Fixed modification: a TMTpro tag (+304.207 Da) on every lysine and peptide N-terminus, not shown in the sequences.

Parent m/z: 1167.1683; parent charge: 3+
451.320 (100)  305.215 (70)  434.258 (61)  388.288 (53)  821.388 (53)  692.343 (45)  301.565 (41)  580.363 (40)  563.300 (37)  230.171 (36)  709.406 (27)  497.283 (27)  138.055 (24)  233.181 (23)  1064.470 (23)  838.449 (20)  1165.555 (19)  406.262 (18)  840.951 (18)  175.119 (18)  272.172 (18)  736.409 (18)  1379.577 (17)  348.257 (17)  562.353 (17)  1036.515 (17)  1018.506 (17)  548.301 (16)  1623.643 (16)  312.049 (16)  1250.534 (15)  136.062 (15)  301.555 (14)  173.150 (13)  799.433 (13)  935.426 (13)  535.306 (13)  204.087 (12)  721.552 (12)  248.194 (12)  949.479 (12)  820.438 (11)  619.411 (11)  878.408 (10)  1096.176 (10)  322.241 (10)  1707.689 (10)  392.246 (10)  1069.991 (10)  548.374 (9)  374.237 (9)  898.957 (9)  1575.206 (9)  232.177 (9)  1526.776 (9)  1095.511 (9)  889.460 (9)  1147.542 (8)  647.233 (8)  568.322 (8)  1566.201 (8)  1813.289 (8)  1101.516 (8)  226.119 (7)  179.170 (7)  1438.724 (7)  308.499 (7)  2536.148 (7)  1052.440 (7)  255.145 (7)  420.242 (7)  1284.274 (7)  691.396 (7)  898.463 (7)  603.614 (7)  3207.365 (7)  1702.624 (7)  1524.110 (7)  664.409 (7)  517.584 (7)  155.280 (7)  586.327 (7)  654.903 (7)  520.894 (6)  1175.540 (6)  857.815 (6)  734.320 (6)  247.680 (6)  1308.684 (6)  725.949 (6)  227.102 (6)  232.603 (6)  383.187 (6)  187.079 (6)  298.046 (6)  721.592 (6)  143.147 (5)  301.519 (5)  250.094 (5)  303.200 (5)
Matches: {"EEEEGGEGEEEDT(ph)KES(ph)EEEEK": 0.99}
PTMs: phosphorylation on T13 and phosphorylation on S16 | Theoretical neutral mass: 3498.4793 Da | Share of listed intensity explained: 45% | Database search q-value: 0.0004 | Protein: Neurofilament light polypeptide (Nefl, P08551) | Position in protein: 508-528 | Observed mass: 3498.483 Da
Interpreted peaks: 305.215 [whole tag]; 406.262 [a1+]; 434.258 [b1+]; 451.320 [y1+]; 535.306 [a2+]; 562.353 [y2-H2O+]; 563.300 [b2+]; 580.363 [y2+]; 691.396 [y3-H2O+]; 692.343 [b3+]; 709.406 [y3+]; 799.433 [y8-H3PO4++]; 820.438 [y4-H2O+]; 821.388 [b4+]; 838.449 [y4+]; 878.408 [b5+]; 935.426 [b6+]; 949.479 [y5-H2O+]; 1036.515 [y6-H3PO4+]; 1064.470 [b7+]; 1069.991 [b14-H3PO4++]; 1165.555 [y7-H3PO4+]; 1250.534 [b9+]; 1379.577 [b10+]; 1623.643 [b12+]

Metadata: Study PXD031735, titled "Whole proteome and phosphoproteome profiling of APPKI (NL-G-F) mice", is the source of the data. Sample organism: Mus musculus. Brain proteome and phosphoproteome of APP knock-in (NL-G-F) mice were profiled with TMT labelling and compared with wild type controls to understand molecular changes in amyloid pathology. Sample conditions: material: brain. Protein cleavage by trypsin. The instrument in this experiment was Q Exactive HF; ions were fragmented by HCD.